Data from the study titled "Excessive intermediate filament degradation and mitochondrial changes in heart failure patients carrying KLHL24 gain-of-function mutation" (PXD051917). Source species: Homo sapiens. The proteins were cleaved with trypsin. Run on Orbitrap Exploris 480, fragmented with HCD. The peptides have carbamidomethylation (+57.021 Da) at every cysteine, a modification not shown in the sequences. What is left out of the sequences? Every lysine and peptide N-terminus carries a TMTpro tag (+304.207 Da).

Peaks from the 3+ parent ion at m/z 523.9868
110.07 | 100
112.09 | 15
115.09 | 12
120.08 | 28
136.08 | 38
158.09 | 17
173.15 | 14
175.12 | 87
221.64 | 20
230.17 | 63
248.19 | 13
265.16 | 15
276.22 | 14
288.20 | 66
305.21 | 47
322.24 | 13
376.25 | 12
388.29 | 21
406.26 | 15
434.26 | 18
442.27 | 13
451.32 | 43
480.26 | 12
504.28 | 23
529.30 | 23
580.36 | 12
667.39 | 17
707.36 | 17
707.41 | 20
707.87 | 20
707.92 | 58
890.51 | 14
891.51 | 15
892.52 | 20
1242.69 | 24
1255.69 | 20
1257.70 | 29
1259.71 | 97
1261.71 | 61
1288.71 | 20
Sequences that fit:
1. TKVESEIR (confidence 55%)
2. EVKTSELR (confidence 40%)
More than one peptide fits the precursor and some of the fragments.
Measured neutral mass: 1568.939 Da
Peak annotations for the leading candidate:
175.12 y1
288.20 y2
305.21 tag ion
504.28 y4
158.09 y1-NH3
112.09 immonium R-NH3
406.26 b1